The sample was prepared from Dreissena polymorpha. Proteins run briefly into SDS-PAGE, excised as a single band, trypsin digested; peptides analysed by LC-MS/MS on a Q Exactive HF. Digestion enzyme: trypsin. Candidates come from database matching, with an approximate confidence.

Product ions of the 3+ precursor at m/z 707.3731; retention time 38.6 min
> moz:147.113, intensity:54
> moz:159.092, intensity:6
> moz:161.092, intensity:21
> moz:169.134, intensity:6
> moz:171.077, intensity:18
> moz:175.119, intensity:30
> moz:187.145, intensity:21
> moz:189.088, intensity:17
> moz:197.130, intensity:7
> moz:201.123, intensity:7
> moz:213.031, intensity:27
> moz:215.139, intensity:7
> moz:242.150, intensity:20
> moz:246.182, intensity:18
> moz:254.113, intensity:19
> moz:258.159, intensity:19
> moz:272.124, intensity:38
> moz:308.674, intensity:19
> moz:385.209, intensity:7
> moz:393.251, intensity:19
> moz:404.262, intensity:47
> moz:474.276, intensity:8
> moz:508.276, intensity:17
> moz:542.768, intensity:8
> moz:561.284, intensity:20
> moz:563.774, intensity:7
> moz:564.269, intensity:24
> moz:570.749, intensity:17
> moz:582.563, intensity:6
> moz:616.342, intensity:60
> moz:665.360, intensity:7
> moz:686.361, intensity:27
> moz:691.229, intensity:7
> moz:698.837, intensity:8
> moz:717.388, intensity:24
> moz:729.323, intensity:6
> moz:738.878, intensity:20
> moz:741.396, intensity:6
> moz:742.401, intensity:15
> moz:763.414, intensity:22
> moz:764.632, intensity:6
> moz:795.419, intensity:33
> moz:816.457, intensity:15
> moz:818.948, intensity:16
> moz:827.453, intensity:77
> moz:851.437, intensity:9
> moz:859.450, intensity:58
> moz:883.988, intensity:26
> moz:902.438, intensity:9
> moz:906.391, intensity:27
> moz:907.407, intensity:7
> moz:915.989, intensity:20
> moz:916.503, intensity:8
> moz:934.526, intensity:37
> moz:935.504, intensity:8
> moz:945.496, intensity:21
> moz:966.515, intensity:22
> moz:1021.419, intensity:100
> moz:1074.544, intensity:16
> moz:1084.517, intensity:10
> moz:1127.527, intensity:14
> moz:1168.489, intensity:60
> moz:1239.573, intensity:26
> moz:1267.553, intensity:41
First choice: TSTIQIM(+15.99)RVEEVTPDKTR
Match probability: 0.99
Calculated mass: 2119.0943 Da | Matched intensity: 44% | Bond coverage: 13 of 17 | Source protein: 60S ribosomal protein L18a (DPMN_117837, A0A9D4GGG1)
Ions assigned:
  175.119 y_1+
  404.262 y_3+
  616.342 y_5+
  308.674 y_5++
  717.388 y_6+
  816.457 y_7+
  945.496 y_8+
  1074.544 y_9+
  665.360 y_11++
  738.878 y_12++
  795.419 y_13++
  859.450 y_14++
  915.989 y_15++
  966.515 y_16++
  189.088 b_2+
  258.159 y_2-H2O+
  827.453 y_14-CH4SO++
  883.988 y_15-CH4SO++
  171.077 b_2-H2O+
  272.124 b_3-H2O+
  385.209 b_4-H2O+
  161.092 a_2+